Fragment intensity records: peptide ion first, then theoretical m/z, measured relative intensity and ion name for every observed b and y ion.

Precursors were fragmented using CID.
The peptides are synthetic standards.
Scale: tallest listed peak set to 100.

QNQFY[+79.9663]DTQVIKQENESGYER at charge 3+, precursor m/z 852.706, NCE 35
304.162/2.0 (y2)
371.167/6.0 (b3)
427.686/2.0 (y7(2+))
467.225/3.0 (y3)
518.236/6.0 (b4)
524.246/7.0 (y4)
556.236/2.0 (y9(2+))
611.278/24.0 (y5)
620.284/52.0 (y10(2+))
676.826/30.0 (y11(2+))
723.327/2.0 (b11(2+))
726.360/22.0 (y12(2+))
740.321/6.0 (y6)
761.265/4.0 (b5)
790.389/12.0 (y13(2+))
840.913/100.0 (y14(2+))
876.292/2.0 (b6)
898.427/22.0 (y15(2+))
908.899/2.0 (b14(2+))
977.340/2.0 (b7)
983.406/10.0 (y8)
1019.941/35.0 (y16(2+))
1093.475/71.0 (y17(2+))
1105.399/2.0 (b8)
1111.465/15.0 (y9)
1157.505/3.0 (y18(2+))
1204.467/5.0 (b9)
1214.526/3.0 (y19(2+))
1239.560/7.0 (y10)
1317.551/2.0 (b10)
1352.644/2.0 (y11)
1451.713/1.0 (y12)

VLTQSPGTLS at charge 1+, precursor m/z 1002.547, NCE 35
474.256/52.0 (y5)
529.298/4.0 (b5)
561.288/16.0 (y6)
683.372/2.0 (b7)
689.346/4.0 (y7)
784.420/15.0 (b8)
790.394/10.0 (y8)
897.504/100.0 (b9)

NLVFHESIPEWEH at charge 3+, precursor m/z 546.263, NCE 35
156.077/1.0 (y1)
228.134/7.0 (b2)
327.203/9.0 (b3)
349.151/48.0 (y5(2+))
405.693/3.0 (y6(2+))
414.206/3.0 (b7(2+))
449.209/1.0 (y7(2+))
471.199/19.0 (y3)
513.730/2.0 (y8(2+))
519.274/2.0 (b9(2+))
582.259/3.0 (y9(2+))
600.241/2.0 (y4)
655.794/22.0 (y10(2+))
676.835/2.0 (b11(2+))
697.294/42.0 (y5)
705.328/100.0 (y11(2+))
740.373/5.0 (b6)
741.357/7.0 (b12(2+))
761.870/3.0 (y12(2+))
810.378/2.0 (y6)
827.405/6.0 (b7)
940.489/16.0 (b8)

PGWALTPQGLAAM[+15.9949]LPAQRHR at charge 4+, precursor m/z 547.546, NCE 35
175.119/2.0 (y1)
199.451/3.0 (y4(3+))
341.161/2.0 (b3)
342.187/2.0 (y8(3+))
365.866/2.0 (y9(3+))
382.717/3.0 (y6(2+))
389.545/5.0 (y10(3+))
412.198/3.0 (b4)
427.240/5.0 (y11(3+))
439.259/6.0 (y7(2+))
446.247/6.0 (y12(3+))
468.279/3.0 (y3)
488.933/6.0 (y13(3+))
512.777/12.0 (y8(2+))
521.284/100.0 (y14(3+))
525.282/24.0 (b5)
554.967/28.0 (y15(3+))
583.814/26.0 (y10(2+))
592.661/2.0 (y16(3+))
596.338/2.0 (y4)
616.340/8.0 (y17(3+))
626.330/20.0 (b6)
640.356/12.0 (y11(2+))
667.375/5.0 (y5)
668.867/33.0 (y12(2+))
671.688/3.0 (b19(3+))
678.367/3.0 (y18(3+))
697.374/4.0 (y19(3+))
723.382/1.0 (b7)
732.896/10.0 (y13(2+))
764.427/5.0 (y6)
781.423/7.0 (y14(2+))
851.441/2.0 (b8)
877.511/1.0 (y7)
908.462/3.0 (b9)

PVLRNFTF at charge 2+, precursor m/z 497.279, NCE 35
166.086/22.0 (y1)
197.128/21.0 (b2)
233.660/4.0 (b4(2+))
267.134/20.0 (y2)
290.682/3.0 (b5(2+))
310.213/3.0 (b3)
364.216/23.0 (b6(2+))
414.202/3.0 (y3)
414.740/100.0 (b7(2+))
466.314/16.0 (b4)
580.357/7.0 (b5)
684.346/13.0 (y5)
727.425/40.0 (b6)
797.430/78.0 (y6)
828.473/50.0 (b7)
896.499/9.0 (y7)

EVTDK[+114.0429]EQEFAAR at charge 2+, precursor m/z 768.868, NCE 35
229.118/1.0 (b2)
246.156/7.0 (y2)
317.193/13.0 (y3)
330.166/1.0 (b3)
445.193/2.0 (b4)
464.262/37.0 (y4)
537.241/2.0 (b8(2+))
546.775/29.0 (y8(2+))
593.304/27.0 (y5)
604.289/22.0 (y9(2+))
610.775/3.0 (b9(2+))
646.294/9.0 (b10(2+))
654.813/100.0 (y10(2+))
681.812/3.0 (b11(2+))
687.331/8.0 (b5)
704.347/19.0 (y11(2+))
721.363/29.0 (y6)
816.373/4.0 (b6)
850.405/32.0 (y7)
944.432/4.0 (b7)
1073.475/8.0 (b8)
1092.543/15.0 (y8)
1207.570/8.0 (y9)
1220.543/3.0 (b9)
1291.580/7.0 (b10)
1308.618/3.0 (y10)
1362.617/7.0 (b11)

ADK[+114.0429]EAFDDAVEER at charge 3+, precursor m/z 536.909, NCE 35
175.119/8.0 (y1)
187.071/4.0 (b2)
217.106/1.0 (y3(2+))
266.640/11.0 (y4(2+))
279.630/1.0 (b4(2+))
302.158/7.0 (y5(2+))
304.162/37.0 (y2)
315.148/2.0 (b5(2+))
359.672/8.0 (y6(2+))
388.682/12.0 (b6(2+))
417.185/13.0 (y7(2+))
429.209/7.0 (b3)
433.204/100.0 (y3)
446.196/23.0 (b7(2+))
490.720/14.0 (y8(2+))
503.709/35.0 (b8(2+))
526.238/19.0 (y9(2+))
532.273/26.0 (y4)
558.252/8.0 (b4)
588.762/45.0 (b10(2+))
590.759/5.0 (y10(2+))
603.310/20.0 (y5)
629.289/18.0 (b5)
653.283/12.0 (b11(2+))
711.828/28.0 (y11(2+))
717.805/3.0 (b12(2+))
718.337/24.0 (y6)
769.342/4.0 (y12(2+))
776.357/16.0 (b6)
833.364/10.0 (y7)
891.384/7.0 (b7)
1006.411/4.0 (b8)
1077.448/11.0 (b9)

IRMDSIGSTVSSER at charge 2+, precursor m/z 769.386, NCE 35
270.192/7.0 (b2)
304.162/2.0 (y2)
391.194/2.0 (y3)
401.233/3.0 (b3)
478.226/7.0 (y4)
481.242/1.0 (b9(2+))
516.260/80.0 (b4)
530.776/2.0 (b10(2+))
569.273/3.0 (y11(2+))
577.294/6.0 (y5)
603.292/13.0 (b5)
617.808/2.0 (b12(2+))
634.793/1.0 (y12(2+))
678.342/6.0 (y6)
682.330/2.0 (b13(2+))
712.844/4.0 (y13(2+))
716.376/12.0 (b6)
773.397/1.0 (b7)
822.395/33.0 (y8)
860.429/4.0 (b8)
935.479/13.0 (y9)
961.477/6.0 (b9)
1022.511/100.0 (y10)
1060.546/21.0 (b10)
1137.538/10.0 (y11)
1147.578/6.0 (b11)
1234.610/4.0 (b12)
1268.579/25.0 (y12)
1363.652/24.0 (b13)

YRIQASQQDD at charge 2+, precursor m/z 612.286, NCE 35
249.072/14.0 (y2)
320.172/20.0 (b2)
360.195/7.0 (b6(2+))
377.130/20.0 (y3)
424.225/6.0 (b7(2+))
433.256/16.0 (b3)
488.254/27.0 (b8(2+))
505.189/13.0 (y4)
530.755/10.0 (y9(2+))
545.767/100.0 (b9(2+))
561.314/72.0 (b4)
592.221/32.0 (y5)
632.352/77.0 (b5)
663.258/36.0 (y6)
719.383/41.0 (b6)
791.317/9.0 (y7)
847.442/60.0 (b7)
904.401/27.0 (y8)
975.501/39.0 (b8)

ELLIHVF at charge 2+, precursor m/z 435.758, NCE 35
166.086/52.0 (y1)
243.134/12.0 (b2)
265.155/8.0 (y2)
314.694/60.0 (y5(2+))
353.218/8.0 (b6(2+))
402.214/100.0 (y3)
515.298/52.0 (y4)
628.382/28.0 (y5)
705.429/12.0 (b6)

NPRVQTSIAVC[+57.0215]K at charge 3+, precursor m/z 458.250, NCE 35
239.128/4.7 (y4(2+))
295.670/11.6 (y5(2+))
298.169/16.3 (b5(2+))
307.143/4.7 (y2)
339.186/11.6 (y6(2+))
348.693/18.6 (b6(2+))
368.204/2.3 (b3)
389.710/9.3 (y7(2+))
392.209/16.3 (b7(2+))
406.212/32.6 (y3)
448.751/60.4 (b8(2+))
467.272/7.0 (b4)
477.249/100.0 (y4)
484.270/18.6 (b9(2+))
503.273/2.3 (y9(2+))
533.804/2.3 (b10(2+))
581.324/9.3 (y10(2+))
590.333/44.2 (y5)
595.331/9.3 (b5)
613.819/4.7 (b11(2+))
629.850/23.3 (y11(2+))
677.365/16.3 (y6)
696.379/7.0 (b6)
778.413/14.0 (y7)
783.411/11.6 (b7)

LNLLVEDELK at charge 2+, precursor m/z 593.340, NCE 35
228.134/33.0 (b2)
260.197/3.0 (y2)
341.218/40.0 (b3)
389.239/3.0 (y3)
423.234/2.0 (y7(2+))
454.302/20.0 (b4)
479.776/4.0 (y8(2+))
504.266/11.0 (y4)
536.798/11.0 (y9(2+))
553.371/16.0 (b5)
633.309/52.0 (y5)
682.413/4.0 (b6)
732.377/100.0 (y6)
797.440/2.0 (b7)
845.461/63.0 (y7)
926.483/3.0 (b8)
958.546/48.0 (y8)
1039.567/5.0 (b9)
1072.589/4.0 (y9)

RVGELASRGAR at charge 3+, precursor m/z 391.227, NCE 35
175.119/14.0 (y1)
221.624/4.0 (b4(2+))
230.143/4.0 (y4(2+))
246.156/2.0 (y2)
256.177/4.0 (b2)
273.659/5.0 (y5(2+))
278.166/1.0 (b5(2+))
303.178/17.0 (y3)
309.178/4.0 (y6(2+))
313.198/10.0 (b3)
313.685/5.0 (b6(2+))
357.201/12.0 (b7(2+))
365.720/100.0 (y7(2+))
430.241/4.0 (y8(2+))
435.251/61.0 (b8(2+))
442.241/65.0 (b4)
459.279/39.0 (y4)
463.762/13.0 (b9(2+))
499.281/25.0 (b10(2+))
508.286/55.0 (y10(2+))
546.311/2.0 (y5)
555.325/22.0 (b5)
626.362/8.0 (b6)
713.394/3.0 (b7)
730.432/2.0 (y7)